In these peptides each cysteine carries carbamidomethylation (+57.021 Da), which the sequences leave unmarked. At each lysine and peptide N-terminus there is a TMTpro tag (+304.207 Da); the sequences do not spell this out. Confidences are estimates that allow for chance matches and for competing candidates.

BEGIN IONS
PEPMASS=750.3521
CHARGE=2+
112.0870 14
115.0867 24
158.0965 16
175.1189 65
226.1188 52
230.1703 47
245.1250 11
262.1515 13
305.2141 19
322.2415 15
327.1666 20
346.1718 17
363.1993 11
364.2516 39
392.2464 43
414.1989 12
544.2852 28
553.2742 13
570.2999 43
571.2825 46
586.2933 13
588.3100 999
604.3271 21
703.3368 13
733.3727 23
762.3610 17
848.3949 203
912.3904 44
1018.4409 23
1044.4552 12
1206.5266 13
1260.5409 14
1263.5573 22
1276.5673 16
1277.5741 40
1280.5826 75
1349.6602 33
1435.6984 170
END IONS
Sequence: SM(+15.99)EEDPQTSR
Match confidence: 0.99
Chemical formula: C53[13C]7H99N15[15N]2O25S | Error: +0.1 ppm | Intensity explained: 75% | Protein: DNA-dependent protein kinase catalytic subunit (PRKDC, P78527) | Measured neutral mass: 1498.690 Da
Peaks accounted for: {"588.3100": "y5", "848.3949": "b5-CH4SO", "175.1189": "y1", "226.1188": "internal PQ", "571.2825": "y5-NH3", "912.3904": "b5", "392.2464": "b1", "570.2999": "y5-H2O", "364.2516": "a1", "733.3727": "b4-CH4SO", "604.3271": "b3-CH4SO", "327.1666": "internal PQT", "305.2141": "tag ion", "346.1718": "y3-NH3", "112.0870": "immonium R-NH3", "262.1515": "y2", "703.3368": "y6", "414.1989": "internal PQTS", "1044.4552": "y9-CH4SO", "245.1250": "y2-NH3", "363.1993": "y3"}

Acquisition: The sample derives from Homo sapiens. Conditions of this sample: strain: HepaRG. Peptides were generated by digestion with trypsin.